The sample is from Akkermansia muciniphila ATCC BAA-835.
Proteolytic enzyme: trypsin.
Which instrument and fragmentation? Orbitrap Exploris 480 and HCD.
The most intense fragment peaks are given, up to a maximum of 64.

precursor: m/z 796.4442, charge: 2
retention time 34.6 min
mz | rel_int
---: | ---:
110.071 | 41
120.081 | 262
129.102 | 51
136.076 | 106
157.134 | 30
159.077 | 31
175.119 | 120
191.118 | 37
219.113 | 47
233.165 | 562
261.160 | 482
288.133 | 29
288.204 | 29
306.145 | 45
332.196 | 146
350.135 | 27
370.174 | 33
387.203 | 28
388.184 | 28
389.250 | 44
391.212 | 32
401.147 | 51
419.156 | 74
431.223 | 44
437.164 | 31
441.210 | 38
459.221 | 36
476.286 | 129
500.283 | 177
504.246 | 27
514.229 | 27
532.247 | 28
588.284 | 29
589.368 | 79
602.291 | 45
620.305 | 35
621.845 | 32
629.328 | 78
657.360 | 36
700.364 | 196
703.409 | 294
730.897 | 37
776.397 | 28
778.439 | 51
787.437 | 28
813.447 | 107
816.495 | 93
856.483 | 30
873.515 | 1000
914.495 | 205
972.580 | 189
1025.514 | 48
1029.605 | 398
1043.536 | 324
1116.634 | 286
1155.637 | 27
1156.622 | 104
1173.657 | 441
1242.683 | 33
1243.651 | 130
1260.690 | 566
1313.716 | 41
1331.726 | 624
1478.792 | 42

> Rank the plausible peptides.
IFASGSGVGINLSTLR (0.99)

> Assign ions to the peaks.
175.119 (y1), 288.204 (y2), 389.250 (y3), 476.286 (y4), 589.368 (y5), 703.409 (y6), 816.495 (y7), 873.515 (y8), 972.580 (y9), 1029.605 (y10), 1116.634 (y11), 1173.657 (y12), 1260.690 (y13), 1331.726 (y14), 1478.792 (y15), 261.160 (b2), 332.196 (b3), 620.305 (b7), 776.397 (b9), 856.483 (y8-NH3), 1155.637 (y12-H2O), 1156.622 (y12-NH3), 1242.683 (y13-H2O), 1243.651 (y13-NH3), 621.845 (y13-H2O^2), 1313.716 (y14-H2O), 657.360 (y14-H2O^2), 730.897 (y15-H2O^2), 602.291 (b7-H2O), 233.165 (a2), 787.437 (precursor-H2O^2), 159.077 (internal AS), 191.118 (internal FA-CO), 219.113 (internal FA), 288.133 (internal FAS-H2O), 306.145 (internal FAS), 120.081 (F immonium)
Further peaks fit a co-eluting peptide: EGYSIETLAEPLDR [z=2] - 350.135 (b3), 437.164 (b4), 500.283 (y4), 629.328 (y5), 700.364 (y6), 813.447 (y7), 914.495 (y8), 1043.536 (y9)